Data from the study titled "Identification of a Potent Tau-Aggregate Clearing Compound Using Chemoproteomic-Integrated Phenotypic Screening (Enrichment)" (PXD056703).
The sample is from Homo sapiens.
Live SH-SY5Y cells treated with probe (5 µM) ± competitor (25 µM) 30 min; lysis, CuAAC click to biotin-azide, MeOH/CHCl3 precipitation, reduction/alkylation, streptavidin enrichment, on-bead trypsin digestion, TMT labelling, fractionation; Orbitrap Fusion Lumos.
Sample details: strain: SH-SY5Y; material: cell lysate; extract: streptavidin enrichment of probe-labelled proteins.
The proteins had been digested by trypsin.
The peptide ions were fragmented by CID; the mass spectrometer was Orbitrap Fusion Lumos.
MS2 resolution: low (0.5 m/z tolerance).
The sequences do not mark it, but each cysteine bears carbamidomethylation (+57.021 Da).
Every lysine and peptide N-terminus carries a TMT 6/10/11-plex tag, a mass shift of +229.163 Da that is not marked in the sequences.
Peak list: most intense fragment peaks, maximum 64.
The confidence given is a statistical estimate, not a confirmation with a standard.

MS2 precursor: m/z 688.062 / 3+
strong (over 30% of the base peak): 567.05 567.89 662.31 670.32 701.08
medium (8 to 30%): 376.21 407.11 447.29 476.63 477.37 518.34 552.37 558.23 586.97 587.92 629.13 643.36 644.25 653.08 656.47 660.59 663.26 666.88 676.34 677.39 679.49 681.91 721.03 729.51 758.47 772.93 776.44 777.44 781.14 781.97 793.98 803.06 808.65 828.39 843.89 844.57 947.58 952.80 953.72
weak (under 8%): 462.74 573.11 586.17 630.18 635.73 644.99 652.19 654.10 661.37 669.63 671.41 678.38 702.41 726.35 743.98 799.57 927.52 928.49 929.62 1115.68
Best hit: RVEQPLYGLDGSAAK 0.99
PTMs: only the fixed ones; Calculated monoisotopic mass: 2061.1624 Da; Cleavages seen: 8 of 14; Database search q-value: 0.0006; From protein: Serine/threonine-protein kinase tousled-like 2 (TLK2, Q86UE8); Residues: 123-137; Protein's organism: Homo sapiens; Residues the ladder does not order: R1-Y7
Peak annotations:
- 701.08: b10^2
- 662.31: y5
- 586.97: b8^2
- 447.29: y2
- 808.65: b13^2
- 777.44: y6
- 643.36: b9^2
- 376.21: y1
- 772.93: b12^2
- 518.34: y3
- 558.23: b7^2
- 729.51: b11^2
- 843.89: b14^2
- 663.26: y5 iso1
- 947.58: y8
- 799.57: b13-H2O^2
- 1115.68: b7